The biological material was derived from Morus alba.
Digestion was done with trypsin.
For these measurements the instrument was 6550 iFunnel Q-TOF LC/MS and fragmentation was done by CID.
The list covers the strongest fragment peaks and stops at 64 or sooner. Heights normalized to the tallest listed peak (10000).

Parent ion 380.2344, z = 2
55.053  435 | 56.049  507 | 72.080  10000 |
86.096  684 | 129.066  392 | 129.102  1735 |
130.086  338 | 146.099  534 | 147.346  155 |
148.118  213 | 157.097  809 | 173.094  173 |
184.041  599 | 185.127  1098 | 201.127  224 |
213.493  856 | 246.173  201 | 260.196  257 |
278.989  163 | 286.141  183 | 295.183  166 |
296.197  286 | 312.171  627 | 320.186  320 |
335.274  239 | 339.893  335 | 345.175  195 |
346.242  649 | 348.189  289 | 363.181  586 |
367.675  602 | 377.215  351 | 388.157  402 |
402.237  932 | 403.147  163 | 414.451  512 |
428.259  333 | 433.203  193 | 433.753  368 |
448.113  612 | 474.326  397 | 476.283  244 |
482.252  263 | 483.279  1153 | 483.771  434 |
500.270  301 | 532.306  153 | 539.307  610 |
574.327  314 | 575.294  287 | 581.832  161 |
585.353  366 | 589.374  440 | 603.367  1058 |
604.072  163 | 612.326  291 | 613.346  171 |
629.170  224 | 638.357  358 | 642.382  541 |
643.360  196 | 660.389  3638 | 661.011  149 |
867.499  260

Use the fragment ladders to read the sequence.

Precursor m/z 380.2344 at 2+ works out to 758.454 Da neutral mass.

y series from the C-terminal end, starting value H2O + H+ (19.018):
y2 260.196: +241.178 = a gap consistent with K + L/I
y4 474.326: +214.130 = a gap consistent with L/I + T
y5 603.367: +129.041 = E
y6 660.389: +57.022 = G
Delta mass, final y ion to intact peptide (MH+): 99.07 = V

b series, reading in from the N-terminus, initial value a proton (1.007):
b ion 157.097: +156.090 = a gap consistent with R, or G + V
b ion 286.141: +129.044 = E
b ion 500.270: +214.129 = a gap consistent with L/I + T
b ion 613.346: +113.076 = L/I
Going from the last b ion to the whole peptide (MH+ minus water): 128.10 = K

Partial sequence: VGE[214.129 Da]LK. L is written for L/I.

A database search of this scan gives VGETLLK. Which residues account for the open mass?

TL accounts for the 214.129 gap (calc. 214.132).
Total: 758.454 Da calculated, 758.454 Da from the precursor.

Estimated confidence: 0.98
Explained peaks: 72.080 [immonium V], 86.096 [immonium L/I], 129.102 [a2], 130.086 [y1-NH3], 157.097 [b2], 260.196 [y2], 286.141 [b3], 474.326 [y4], 482.252 [b5-H2O], 500.270 [b5], 585.353 [y5-H2O], 603.367 [y5], 613.346 [b6], 642.382 [y6-H2O], 643.360 [y6-NH3], 660.389 [y6]